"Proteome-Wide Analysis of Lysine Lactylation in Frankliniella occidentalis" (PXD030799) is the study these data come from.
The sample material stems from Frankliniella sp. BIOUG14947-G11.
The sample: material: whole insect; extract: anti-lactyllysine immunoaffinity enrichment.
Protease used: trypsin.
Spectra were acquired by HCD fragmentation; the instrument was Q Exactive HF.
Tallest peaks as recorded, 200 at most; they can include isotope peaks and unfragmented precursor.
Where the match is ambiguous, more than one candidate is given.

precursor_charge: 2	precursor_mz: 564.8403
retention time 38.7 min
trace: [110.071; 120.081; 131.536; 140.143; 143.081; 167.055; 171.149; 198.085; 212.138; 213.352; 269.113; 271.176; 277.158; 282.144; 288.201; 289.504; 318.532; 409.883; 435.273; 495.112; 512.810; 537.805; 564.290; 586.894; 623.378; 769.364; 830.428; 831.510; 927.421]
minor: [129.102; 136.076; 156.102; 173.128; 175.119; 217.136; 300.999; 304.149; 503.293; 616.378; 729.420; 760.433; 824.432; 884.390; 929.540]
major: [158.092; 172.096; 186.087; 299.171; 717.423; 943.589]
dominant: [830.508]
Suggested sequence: NAILTIQK[Lactyl]R
Est. probability: 90%
Modifications: lactylation on K8 | Formula: C49H89N15O15 | Calculated monoisotopic mass: 1127.6663 Da | Mass error: -0.2 ppm | Intensity explained: 52% | Backbone bonds with an ion: 6 of 8 | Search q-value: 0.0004 | Observed mass: 1127.666 Da | Residues the ladder does not order: N1-A2, Q7-K8
Explained peaks:
830.51: y6+
717.42: y5+
299.17: b3+
186.09: b2+
158.09: a2+
943.59: y7+
503.29: y3+
175.12: y1+
616.38: y4+
831.51: y6+ M+1
271.18: a3+
282.14: b3-NH3+